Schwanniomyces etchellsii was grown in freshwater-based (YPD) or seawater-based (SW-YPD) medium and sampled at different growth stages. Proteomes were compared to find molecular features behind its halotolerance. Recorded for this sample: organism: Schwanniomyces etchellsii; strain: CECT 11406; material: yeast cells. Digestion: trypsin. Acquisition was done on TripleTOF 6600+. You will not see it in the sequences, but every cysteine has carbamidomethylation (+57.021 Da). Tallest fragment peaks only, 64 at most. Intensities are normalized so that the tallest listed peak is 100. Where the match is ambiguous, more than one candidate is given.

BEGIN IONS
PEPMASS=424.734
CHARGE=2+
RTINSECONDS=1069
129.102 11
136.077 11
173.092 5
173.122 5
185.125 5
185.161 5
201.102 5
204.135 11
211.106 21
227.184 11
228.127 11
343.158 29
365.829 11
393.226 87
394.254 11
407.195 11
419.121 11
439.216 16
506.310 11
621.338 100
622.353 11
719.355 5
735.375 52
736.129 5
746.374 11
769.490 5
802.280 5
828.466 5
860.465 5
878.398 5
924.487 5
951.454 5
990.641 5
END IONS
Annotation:
393.226 → y3 +FAR
506.310 → y4 +I
621.338 → y5 +D
735.375 → y6 +N
343.158 → b3 +LND
211.106 → b2-NH3
439.216 → b4-NH3
Likeliest peptide: LNDIFAR (confidence 95%)
PTMs: none; Elemental formula: C38H61N11O11; Cleavages seen: 4 of 6; Measured neutral mass: 847.453 Da; Residues whose order the peaks leave open: F5-R7